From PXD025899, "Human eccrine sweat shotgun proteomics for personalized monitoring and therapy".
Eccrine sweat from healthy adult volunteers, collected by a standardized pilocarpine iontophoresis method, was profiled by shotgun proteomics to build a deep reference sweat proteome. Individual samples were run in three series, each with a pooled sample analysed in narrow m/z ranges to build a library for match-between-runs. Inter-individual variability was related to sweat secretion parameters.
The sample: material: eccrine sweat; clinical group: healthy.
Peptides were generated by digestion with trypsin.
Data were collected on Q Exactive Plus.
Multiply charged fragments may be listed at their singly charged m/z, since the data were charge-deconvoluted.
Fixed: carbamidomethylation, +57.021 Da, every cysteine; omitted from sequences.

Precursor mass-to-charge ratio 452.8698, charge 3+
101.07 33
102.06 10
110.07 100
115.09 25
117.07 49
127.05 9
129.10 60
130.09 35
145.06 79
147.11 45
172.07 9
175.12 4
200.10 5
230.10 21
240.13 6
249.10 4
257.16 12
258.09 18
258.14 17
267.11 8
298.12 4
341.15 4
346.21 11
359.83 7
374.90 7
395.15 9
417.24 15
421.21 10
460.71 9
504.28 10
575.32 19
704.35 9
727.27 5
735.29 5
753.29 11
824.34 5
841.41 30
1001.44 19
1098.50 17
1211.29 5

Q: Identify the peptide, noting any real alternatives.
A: SGNPCHEASAAQK (secure, 99%)

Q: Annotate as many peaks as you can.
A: 101.07 is immonium Q | 102.06 is immonium E | 110.07 is immonium H | 117.07 is a2 | 127.05 is b2-H2O | 129.10 is y1-H2O | 130.09 is y1-NH3 | 145.06 is b2 | 147.11 is y1 | 172.07 is internal GN | 200.10 is internal AQ | 230.10 is internal PC-CO | 249.10 is internal HE-H2O | 257.16 is y2-H2O | 258.09 is internal PC | 258.14 is y2-NH3 | 267.11 is internal HE | 346.21 is y3 | 395.15 is internal PCH | 417.24 is y4 | 421.21 is y8^2 | 504.28 is y5 | 575.32 is y6 | 704.35 is y7 | 841.41 is y8 | 1001.44 is y9 | 1098.50 is y10

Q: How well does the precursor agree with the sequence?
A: Calc. m/z 452.8702, error -0.9 ppm.

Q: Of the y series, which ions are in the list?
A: y1, y3, y4, y5, y6, y7, y8, y9 and y10.

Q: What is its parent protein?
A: Dermcidin (DCD, P81605), residues 30 to 42.